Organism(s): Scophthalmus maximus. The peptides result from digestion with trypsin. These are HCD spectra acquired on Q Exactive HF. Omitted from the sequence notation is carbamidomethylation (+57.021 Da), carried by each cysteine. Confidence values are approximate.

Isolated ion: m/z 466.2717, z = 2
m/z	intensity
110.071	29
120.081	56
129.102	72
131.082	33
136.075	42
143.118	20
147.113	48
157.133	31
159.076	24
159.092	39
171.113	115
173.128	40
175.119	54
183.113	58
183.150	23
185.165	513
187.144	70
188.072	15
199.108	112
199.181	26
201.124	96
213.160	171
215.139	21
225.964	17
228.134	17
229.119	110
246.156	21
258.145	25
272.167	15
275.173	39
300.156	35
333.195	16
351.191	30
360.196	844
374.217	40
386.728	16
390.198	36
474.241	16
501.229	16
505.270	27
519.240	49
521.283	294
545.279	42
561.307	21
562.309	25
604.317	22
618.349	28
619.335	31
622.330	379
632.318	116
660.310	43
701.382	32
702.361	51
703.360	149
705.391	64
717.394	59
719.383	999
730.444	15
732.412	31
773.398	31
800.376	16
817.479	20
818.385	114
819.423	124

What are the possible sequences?
#1 VLPTFQAR - 0.99

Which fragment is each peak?
- y6+, 719.38
- y6++, 360.20
- a2+, 185.17
- y5+, 622.33
- y4+, 521.28
- b2+, 213.16
- PT-CO internal, 171.11
- PT internal, 199.11
- immonium F, 120.08
- y1+, 175.12
- y6-NH3+, 702.36
- y3+, 374.22
- y6-H2O++, 351.19
- y5-H2O+, 604.32
- y2+, 246.16